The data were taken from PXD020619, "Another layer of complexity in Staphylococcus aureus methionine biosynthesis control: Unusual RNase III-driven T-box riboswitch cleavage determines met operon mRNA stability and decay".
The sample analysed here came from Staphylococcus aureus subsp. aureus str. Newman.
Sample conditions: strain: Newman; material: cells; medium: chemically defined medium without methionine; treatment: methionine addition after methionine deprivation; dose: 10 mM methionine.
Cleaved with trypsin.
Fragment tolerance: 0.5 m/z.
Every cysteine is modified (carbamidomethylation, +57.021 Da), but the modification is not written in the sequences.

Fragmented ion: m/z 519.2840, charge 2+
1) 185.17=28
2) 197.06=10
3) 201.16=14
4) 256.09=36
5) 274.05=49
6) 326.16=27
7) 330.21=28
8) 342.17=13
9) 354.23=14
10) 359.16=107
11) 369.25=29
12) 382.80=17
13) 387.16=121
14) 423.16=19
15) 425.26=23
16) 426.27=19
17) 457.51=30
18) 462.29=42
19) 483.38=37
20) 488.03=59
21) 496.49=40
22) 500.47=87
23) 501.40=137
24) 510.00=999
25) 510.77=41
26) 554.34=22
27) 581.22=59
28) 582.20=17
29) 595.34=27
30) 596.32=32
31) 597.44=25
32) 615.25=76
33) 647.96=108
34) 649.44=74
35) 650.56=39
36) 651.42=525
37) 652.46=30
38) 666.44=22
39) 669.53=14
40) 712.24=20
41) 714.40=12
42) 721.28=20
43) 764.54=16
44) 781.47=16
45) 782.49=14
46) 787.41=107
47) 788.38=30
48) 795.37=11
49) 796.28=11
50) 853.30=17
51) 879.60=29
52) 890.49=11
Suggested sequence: GTDLPGQIAR[Label:13C(6)15N(4)]
Estimated probability: 99%
Modified residues: a heavy SILAC label on R10
Elemental formula: C37[13C]6H74N10[15N]4O15
Monoisotopic mass: 1036.5541 Da
Error: -0.6 ppm
Explained intensity: 57%
Bonds covered: 5 of 9
Source protein: Lipid II isoglutaminyl synthase (glutamine-hydrolyzing) subunit MurT (murT, A0A0H3JUU7)
Position in protein: 24-33
Organism: Staphylococcus aureus
Ions assigned:
y1 185.17
b3 274.05
y6 2+ 326.16
a4 359.16
b4 387.16
precursor-H2O 2+ 510.00
y5 554.34
y6 651.42
y6 13C 652.46
y8 879.60